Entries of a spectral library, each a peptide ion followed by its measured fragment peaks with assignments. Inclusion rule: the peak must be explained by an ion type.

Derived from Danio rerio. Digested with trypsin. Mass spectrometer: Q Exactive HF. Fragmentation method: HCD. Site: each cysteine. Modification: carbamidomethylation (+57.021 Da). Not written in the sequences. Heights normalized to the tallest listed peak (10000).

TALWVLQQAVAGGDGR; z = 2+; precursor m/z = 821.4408
159.092[9765][W immonium] 173.092[2389][b2] 232.140[2706][y2] 286.181[2518][b3] 461.211[2498][y5] 472.257[2854][b4] 532.248[4170][y6] 571.326[2253][b5]
631.317[2221][y7] 702.357[4134][y8] 813.390[2229][y9-NH3] 830.409[4047][y9] 958.472[5433][y10] 1071.553[10000][y11] 1170.621[5198][y12] 1356.698[2168][y13]
ID confidence: near certain

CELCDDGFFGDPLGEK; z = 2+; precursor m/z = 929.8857
120.081[850][F immonium] 129.103[792][y1-H2O] 130.087[569][y1-NH3] 133.043[1455][a1] 147.113[941][y1] 183.150[270][int(PL-CO)] 211.145[268][int(PL)] 262.086[2795][a2]
268.166[401][int(PLG)] 272.070[273][b2-H2O] 274.123[456][int(LC)] 276.066[333][int(CD)] 290.081[7817][b2] 333.178[1854][y3] 375.170[435][a3] 385.156[404][b3-H2O]
389.147[359][int(LCD)] 391.092[477][int(CDD)] 397.208[514][int(PLGE)] 403.166[3521][b3] 446.263[307][y4] 504.178[542][int(LCDD)] 525.299[453][y5-H2O] 535.205[286][a4]
543.315[10000][y5] 563.199[433][b4] 658.343[576][y6] 715.364[2234][y7] 793.248[422][b6] 862.434[2695][y8] 920.885[265][precursor-H2O(2+)] 1009.507[798][y9]
1066.523[2195][y10] 1181.546[1305][y11] 1296.576[2301][y12] 1439.595[311][y13-NH3] 1456.599[1976][y13] 1569.687[1300][y14]
ID confidence: near certain

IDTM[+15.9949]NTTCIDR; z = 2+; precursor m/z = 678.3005
175.120[6615][y1] 201.125[3687][a2] 229.119[4851][b2] 290.150[4557][y2] 664.311[6831][y5] 765.349[4878][y6] 879.403[10000][y7] 1026.443[3341][y8]
ID confidence: near certain